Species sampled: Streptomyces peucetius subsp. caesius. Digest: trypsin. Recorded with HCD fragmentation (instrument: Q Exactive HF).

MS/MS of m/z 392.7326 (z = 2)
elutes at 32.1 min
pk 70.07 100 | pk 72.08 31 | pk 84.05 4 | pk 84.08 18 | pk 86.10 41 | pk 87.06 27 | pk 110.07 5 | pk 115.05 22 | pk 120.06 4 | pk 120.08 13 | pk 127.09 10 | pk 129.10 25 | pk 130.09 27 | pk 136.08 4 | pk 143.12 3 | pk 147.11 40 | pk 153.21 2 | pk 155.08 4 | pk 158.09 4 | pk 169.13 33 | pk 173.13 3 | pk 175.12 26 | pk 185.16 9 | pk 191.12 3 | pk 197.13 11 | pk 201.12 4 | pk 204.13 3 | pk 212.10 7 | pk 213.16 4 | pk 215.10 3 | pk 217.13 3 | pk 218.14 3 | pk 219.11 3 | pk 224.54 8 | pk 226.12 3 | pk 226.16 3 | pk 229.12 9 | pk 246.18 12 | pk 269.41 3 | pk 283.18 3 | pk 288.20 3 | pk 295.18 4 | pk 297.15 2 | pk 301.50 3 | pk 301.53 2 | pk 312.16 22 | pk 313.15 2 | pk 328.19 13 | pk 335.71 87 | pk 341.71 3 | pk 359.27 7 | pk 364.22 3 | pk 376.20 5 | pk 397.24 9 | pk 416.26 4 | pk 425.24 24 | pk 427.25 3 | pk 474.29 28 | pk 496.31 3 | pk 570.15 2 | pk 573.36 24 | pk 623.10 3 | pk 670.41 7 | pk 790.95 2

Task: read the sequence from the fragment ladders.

Converting the precursor at m/z 392.7326 (2+) to neutral mass gives 783.451 Da.

y series, reading in from the C-terminus, initial value water plus a proton (19.018):
y1 147.11: +128.09 = K
y2 246.18: +99.07 = V
y3 359.27: +113.09 = L/I
y4 474.29: +115.02 = D
y5 573.36: +99.07 = V
y6 670.41: +97.05 = P
What is left from the last y ion to MH+: 114.05 = a mass that would fit N, or G + G

b ladder, starting at 1.007 for a proton, read from the N-terminus:
b? 115.05: +114.04 = a mass that would fit N, or G + G
b? 212.10: +97.05 = P

Result: [114.04 Da]PVDLVK, incomplete where a mass is shown. Each L may be isoleucine.

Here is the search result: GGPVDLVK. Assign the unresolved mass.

The gap of 114.04 is GG, calculated 114.043.
The whole peptide comes to 783.449 Da, against 783.451 measured.

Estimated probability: 99%
Labelled peaks: {"immonium P": 70.07, "immonium V": 72.08, "immonium K-NH3": 84.08, "immonium L/I": 86.10, "a2": 87.06, "b2": 115.05, "internal GP-CO": 127.09, "y1-H2O": 129.10, "y1-NH3": 130.09, "y1": 147.11, "internal GP": 155.08, "internal PV-CO": 169.13, "internal LV-CO": 185.16, "internal PV": 197.13, "internal DL-CO": 201.12, "b3": 212.10, "internal LV": 213.16, "internal VD": 215.10, "internal DL": 229.12, "y2": 246.18, "internal PVD": 312.16, "internal VDL": 328.19, "y6(2+)": 335.71, "y3": 359.27, "y7(2+)": 364.22, "internal PVDL": 425.24, "internal VDLV": 427.25, "y4": 474.29, "y5": 573.36, "y6": 670.41}